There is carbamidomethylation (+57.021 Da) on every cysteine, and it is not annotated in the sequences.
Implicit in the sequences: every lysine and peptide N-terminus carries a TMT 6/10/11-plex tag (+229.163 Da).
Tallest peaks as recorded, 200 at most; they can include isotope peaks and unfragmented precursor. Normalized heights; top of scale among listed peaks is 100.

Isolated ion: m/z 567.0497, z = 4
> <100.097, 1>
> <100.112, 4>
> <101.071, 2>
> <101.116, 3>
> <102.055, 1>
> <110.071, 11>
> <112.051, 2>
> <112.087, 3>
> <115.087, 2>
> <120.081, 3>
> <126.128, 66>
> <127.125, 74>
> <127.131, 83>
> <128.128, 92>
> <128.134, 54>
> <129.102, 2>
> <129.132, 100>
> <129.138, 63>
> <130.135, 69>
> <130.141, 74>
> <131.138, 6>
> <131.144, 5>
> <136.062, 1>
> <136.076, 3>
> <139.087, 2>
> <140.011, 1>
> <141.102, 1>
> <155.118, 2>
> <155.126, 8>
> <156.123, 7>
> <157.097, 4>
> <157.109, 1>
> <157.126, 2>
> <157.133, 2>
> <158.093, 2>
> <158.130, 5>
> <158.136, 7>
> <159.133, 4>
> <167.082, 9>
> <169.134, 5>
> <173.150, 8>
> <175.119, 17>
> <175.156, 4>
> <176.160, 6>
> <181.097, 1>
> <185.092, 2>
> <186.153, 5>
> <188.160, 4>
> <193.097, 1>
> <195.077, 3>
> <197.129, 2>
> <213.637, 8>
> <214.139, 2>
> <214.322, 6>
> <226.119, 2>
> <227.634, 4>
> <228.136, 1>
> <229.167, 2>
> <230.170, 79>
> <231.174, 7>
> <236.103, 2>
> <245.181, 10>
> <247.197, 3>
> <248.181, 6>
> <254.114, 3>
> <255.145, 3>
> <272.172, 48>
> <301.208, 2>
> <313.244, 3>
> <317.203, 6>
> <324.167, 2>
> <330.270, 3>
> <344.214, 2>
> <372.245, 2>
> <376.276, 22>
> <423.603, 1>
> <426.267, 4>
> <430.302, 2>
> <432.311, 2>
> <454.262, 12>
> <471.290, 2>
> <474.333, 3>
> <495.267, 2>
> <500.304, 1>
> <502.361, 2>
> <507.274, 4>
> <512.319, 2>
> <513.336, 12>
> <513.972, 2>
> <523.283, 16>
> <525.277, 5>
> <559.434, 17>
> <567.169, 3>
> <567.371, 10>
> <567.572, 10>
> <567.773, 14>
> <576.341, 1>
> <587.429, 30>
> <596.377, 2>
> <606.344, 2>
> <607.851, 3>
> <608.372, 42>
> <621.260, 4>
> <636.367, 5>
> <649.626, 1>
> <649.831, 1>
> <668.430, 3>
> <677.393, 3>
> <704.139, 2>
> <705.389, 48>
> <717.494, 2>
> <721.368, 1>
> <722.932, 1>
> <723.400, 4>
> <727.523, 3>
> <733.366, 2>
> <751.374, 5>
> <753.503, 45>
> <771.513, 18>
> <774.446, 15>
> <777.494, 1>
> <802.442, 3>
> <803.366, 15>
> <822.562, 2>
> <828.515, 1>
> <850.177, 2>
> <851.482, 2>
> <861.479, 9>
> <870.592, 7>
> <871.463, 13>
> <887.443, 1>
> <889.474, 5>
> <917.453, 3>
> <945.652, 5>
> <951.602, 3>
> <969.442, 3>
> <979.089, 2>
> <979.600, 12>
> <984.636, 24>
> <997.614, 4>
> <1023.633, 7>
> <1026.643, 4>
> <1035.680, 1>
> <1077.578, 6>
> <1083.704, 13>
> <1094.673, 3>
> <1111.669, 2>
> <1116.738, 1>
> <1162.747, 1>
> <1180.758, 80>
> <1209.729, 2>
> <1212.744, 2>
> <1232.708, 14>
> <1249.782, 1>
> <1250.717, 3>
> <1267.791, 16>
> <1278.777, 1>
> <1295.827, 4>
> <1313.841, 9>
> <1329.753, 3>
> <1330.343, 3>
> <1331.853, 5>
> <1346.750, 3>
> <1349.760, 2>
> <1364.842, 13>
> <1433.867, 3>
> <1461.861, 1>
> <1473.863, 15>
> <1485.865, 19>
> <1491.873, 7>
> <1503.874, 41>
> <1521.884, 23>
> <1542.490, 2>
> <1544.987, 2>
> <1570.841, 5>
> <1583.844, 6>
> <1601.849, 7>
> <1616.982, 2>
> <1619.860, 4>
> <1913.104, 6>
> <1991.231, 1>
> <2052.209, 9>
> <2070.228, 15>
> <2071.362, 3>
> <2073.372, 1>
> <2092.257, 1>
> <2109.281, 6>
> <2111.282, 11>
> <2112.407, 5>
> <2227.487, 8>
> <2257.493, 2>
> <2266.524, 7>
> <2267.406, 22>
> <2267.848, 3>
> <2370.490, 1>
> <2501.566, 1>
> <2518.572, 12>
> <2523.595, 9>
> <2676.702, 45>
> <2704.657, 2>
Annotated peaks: y1 at 376.276 | y2 at 513.336 | y3 at 870.592 | y4 at 984.636 | y5 at 1083.704 | y6 at 1180.758 | y7 at 1267.791 | y8 at 1364.842 | b1 at 317.203 | b2 at 454.262 | b2(2+) at 227.634 | b3 at 621.260 | y7-H2O at 1249.782 | y9-H3PO4 at 1433.867 | b3-H3PO4 at 523.283 | b4-H3PO4 at 636.367 | b5-H3PO4 at 803.366 | a2 at 426.267 | int. PVNK at 668.430 | immonium H at 110.071 | whole tag at 230.170 | reporter at 126.128 | reporter at 127.125 | reporter at 127.131 | reporter at 128.128 | reporter at 128.134 | reporter at 129.132 | reporter at 129.138 | reporter at 130.135 | reporter at 130.141 | reporter at 131.138 | reporter at 131.144 | b2(2+) iso1 at 228.136 | whole tag iso1 at 231.174
Candidate peptides:
1. SHS[Phospho]LS[Phospho]PSPVNKHK, probability 80%
2. SHS[Phospho]LSPS[Phospho]PVNKHK, probability 15%
Observed mass: 2264.170 Da

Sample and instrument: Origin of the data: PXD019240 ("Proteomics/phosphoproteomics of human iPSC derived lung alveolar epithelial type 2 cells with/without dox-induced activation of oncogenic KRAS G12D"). The sample comes from Homo sapiens. Digestion: trypsin. Measured on Q Exactive HF-X. The software merged each recognised isotope cluster into one peak at charge 1.